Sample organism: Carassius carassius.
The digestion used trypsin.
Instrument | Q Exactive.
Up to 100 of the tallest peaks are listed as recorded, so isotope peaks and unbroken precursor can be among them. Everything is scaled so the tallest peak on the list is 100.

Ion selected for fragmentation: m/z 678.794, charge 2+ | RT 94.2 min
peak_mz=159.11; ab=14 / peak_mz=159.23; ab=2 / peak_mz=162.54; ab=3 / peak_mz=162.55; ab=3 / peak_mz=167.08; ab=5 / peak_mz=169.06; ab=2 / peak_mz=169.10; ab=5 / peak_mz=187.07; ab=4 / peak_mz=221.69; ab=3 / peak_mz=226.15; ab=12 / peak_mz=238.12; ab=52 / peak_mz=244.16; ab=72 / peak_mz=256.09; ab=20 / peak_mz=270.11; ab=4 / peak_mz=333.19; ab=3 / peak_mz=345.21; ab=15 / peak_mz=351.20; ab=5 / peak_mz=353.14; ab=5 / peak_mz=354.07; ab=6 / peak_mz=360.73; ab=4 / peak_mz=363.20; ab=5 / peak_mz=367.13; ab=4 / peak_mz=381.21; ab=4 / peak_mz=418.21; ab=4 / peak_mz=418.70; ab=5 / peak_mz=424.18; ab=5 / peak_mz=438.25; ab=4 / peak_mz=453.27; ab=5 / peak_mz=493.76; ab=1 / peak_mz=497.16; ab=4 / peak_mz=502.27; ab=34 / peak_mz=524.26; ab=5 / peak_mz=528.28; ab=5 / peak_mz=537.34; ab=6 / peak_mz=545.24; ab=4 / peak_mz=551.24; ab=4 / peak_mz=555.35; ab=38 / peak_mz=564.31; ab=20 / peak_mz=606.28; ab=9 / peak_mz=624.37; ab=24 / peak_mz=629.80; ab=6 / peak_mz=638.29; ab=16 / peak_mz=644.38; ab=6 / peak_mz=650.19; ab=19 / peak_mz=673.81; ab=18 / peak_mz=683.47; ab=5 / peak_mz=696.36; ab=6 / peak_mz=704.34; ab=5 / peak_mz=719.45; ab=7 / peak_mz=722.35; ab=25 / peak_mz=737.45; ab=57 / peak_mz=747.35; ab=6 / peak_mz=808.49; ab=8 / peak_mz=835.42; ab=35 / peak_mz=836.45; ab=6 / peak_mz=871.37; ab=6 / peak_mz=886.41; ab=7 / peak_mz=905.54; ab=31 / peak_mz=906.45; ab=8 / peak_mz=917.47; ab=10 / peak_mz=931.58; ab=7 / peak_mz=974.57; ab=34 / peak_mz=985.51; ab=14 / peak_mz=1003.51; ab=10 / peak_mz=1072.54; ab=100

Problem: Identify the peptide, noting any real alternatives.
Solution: DAS[Phospho]PAIS[Phospho]PLTPK (secure, 99%)

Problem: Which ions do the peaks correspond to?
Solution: 169.06: b2-H2O, 169.10: internal PA, 187.07: b2, 226.15: y2-H2O, 244.16: y2, 256.09: b3-H3PO4, 345.21: y3, 353.14: b4-H3PO4, 354.07: b3, 418.21: y7^2, 424.18: b5-H3PO4, 453.27: y9-H3PO4^2, 502.27: y9^2, 537.34: y5-H2O, 555.35: y5, 624.37: y6-H3PO4, 629.80: parent-H3PO4^2, 704.34: y6-H2O, 722.35: y6, 737.45: y7-H3PO4, 808.49: y8-H3PO4, 835.42: y7, 905.54: y9-H3PO4, 906.45: y8, 985.51: y9-H2O, 1003.51: y9, 1072.54: y10-H3PO4

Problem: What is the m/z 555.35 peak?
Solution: m/z 555.35 corresponds to y5, i.e. the last 5 residues (PLTPK), charge 1+.

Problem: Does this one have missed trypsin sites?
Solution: No site was missed.

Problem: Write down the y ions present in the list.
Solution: y2, y3, y5, y6, y7, y8 and y9.